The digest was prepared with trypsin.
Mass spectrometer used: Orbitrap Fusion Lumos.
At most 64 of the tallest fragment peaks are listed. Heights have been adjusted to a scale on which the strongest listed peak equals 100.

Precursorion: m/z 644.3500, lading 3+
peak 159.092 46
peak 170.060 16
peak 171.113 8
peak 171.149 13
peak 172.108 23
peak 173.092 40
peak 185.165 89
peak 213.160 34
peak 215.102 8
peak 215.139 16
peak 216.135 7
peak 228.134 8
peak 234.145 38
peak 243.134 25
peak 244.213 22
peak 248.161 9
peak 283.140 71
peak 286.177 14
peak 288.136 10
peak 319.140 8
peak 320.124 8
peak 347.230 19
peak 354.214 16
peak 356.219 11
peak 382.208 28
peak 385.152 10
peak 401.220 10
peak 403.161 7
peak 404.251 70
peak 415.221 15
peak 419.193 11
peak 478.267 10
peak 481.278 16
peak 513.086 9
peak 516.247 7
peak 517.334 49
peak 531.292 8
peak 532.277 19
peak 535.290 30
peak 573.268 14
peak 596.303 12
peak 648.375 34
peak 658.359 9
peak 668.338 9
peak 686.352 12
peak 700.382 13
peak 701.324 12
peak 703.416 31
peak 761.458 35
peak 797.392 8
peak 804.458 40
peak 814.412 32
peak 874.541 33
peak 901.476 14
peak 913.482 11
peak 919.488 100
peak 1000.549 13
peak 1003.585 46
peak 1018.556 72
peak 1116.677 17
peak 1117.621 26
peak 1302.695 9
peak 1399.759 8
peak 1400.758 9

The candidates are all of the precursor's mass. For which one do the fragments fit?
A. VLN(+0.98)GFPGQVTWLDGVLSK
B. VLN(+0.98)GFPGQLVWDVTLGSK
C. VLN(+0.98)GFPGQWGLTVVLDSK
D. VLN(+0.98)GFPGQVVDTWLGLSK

Option D.

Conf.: fairly high, 95%
Peaks accounted for: immonium W at 159.092, LG internal at 171.113, a(2) at 185.165, b(2) at 213.160, VD internal at 215.102, y(2)-H2O at 216.135, QV internal at 228.134, y(2) at 234.145, PGQ internal at 283.140, TW internal at 288.136, N(+0.98)GF internal at 320.124, y(3) at 347.230, PGQV internal at 382.208, DTW-H2O internal at 385.152, TWL internal at 401.220, DTW internal at 403.161, y(4) at 404.251, VVDT internal at 415.221, PGQVV internal at 481.278, DTWL internal at 516.247, y(5) at 517.334, b(5) at 532.277, y(15)(3+) at 535.290, PGQVVD internal at 596.303, a(7) at 658.359, b(7)-H2O at 668.338, b(7) at 686.352, y(13)(2+) at 700.382, y(6) at 703.416, b(8)-NH3 at 797.392, y(7) at 804.458, b(8) at 814.412, y(8)-H2O at 901.476, b(9) at 913.482, y(8) at 919.488, y(9)-H2O at 1000.549, y(9) at 1018.556, y(10) at 1117.621, y(12) at 1302.695, y(13) at 1399.759, y(13) iso1 at 1400.758